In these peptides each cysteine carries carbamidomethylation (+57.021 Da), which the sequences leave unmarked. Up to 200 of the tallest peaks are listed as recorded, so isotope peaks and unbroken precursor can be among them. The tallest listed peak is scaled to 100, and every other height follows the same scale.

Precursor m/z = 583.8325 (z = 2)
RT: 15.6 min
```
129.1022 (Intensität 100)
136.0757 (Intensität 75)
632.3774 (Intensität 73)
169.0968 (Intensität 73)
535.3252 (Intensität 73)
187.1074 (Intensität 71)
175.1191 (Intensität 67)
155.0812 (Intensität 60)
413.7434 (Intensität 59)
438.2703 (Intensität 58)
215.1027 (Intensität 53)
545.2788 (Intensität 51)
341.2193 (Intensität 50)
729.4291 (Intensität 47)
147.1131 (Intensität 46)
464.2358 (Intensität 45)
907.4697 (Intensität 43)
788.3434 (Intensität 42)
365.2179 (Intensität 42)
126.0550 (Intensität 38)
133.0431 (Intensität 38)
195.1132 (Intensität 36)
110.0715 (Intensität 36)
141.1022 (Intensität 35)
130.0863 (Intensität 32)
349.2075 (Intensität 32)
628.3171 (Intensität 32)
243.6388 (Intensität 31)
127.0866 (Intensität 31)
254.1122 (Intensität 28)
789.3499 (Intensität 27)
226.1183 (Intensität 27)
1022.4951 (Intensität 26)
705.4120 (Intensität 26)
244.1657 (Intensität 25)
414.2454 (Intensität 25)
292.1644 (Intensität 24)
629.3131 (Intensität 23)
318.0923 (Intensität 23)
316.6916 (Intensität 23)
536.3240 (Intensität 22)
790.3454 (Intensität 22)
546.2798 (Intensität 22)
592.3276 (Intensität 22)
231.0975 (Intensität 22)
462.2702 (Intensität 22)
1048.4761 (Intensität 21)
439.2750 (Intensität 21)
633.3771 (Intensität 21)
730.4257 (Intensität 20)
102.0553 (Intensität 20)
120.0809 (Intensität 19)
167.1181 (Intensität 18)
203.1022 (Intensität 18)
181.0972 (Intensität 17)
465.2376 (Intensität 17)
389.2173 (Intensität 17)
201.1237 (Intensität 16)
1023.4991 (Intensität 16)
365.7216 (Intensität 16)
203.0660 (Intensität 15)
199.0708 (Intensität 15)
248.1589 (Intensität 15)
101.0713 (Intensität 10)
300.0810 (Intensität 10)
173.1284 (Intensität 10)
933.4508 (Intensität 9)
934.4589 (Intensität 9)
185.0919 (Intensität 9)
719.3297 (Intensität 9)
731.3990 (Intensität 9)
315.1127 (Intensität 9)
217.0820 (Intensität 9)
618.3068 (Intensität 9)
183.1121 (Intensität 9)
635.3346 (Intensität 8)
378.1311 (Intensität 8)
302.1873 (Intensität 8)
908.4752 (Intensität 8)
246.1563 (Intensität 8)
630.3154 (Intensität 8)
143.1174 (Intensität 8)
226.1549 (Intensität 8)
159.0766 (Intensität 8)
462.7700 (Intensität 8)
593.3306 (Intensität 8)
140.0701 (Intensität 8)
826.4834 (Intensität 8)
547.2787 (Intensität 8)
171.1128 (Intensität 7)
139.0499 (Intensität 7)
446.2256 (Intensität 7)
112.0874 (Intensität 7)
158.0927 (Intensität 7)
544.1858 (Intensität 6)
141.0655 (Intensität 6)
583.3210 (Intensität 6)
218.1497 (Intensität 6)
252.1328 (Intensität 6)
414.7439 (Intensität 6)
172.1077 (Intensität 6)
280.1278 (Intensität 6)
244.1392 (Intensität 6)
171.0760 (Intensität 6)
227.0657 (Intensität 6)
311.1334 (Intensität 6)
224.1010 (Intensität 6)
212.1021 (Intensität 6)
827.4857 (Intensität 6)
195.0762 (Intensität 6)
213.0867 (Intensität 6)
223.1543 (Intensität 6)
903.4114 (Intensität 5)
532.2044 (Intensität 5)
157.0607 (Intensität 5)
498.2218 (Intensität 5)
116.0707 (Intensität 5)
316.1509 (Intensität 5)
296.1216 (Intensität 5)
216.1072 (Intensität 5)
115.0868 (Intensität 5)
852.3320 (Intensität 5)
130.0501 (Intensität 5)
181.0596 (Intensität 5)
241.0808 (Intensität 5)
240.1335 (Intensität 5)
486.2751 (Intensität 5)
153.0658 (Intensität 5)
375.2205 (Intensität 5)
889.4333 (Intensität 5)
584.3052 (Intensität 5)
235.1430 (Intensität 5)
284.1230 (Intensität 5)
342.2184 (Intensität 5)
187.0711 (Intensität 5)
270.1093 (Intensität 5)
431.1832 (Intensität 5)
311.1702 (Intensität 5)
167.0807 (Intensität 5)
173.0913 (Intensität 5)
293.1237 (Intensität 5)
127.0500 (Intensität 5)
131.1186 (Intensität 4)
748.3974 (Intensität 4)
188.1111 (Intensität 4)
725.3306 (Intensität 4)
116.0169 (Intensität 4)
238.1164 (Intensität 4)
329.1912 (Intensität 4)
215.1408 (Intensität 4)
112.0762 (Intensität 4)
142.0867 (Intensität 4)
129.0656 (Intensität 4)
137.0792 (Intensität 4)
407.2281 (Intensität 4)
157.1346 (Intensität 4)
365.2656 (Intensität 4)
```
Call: ATAPPPPPPPPK
Assignment confidence: 0.99
Next best: none close
Molecular formula: C56H87N13O14
Monoisotopic mass: 1165.6495 Da
Precursor error: +0.8 ppm
Explained intensity: 35%
Cleavages seen: 10 of 11
Protein match: SAP domain-containing protein (PHATRDRAFT_43037, B7FQE7)
Residues: 229-240
Organism: Phaeodactylum tricornutum
Observed mass: 1165.650 Da
Residues the ladder does not order: A1-T2
Identified fragments: 129.1022 = y1-H2O+, 130.0863 = y1-NH3+, 147.1131 = y1+, 155.0812 = b2-H2O+, 173.0913 = b2+, 226.1183 = b3-H2O+, 226.1549 = y2-H2O+, 244.1657 = y2+, 292.1644 = internal PPP, 316.6916 = y6++, 341.2193 = y3+, 365.2179 = y7++, 365.7216 = y7++ isotope, 389.2173 = internal PPPP, 413.7434 = y8++, 414.2454 = y8++ isotope, 414.7439 = y8++ 2nd isotope, 438.2703 = y4+, 439.2750 = y4+ isotope, 462.2702 = y9++, 462.7700 = y9++ isotope, 535.3252 = y5+, 536.3240 = y5+ isotope, 583.3210 = internal PPPPPP, 632.3774 = y6+, 633.3771 = y6+ isotope, 729.4291 = y7+, 730.4257 = y7+ isotope, 826.4834 = y8+, 827.4857 = y8+ isotope

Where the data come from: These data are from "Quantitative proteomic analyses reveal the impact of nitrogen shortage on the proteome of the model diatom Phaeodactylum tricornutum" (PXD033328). Organism of origin: Phaeodactylum tricornutum. Recorded for this sample: strain: Pt1 CCMP2561; material: cells; time: 7 days. Proteolysis was carried out with trypsin. Setup: Q Exactive HF, HCD.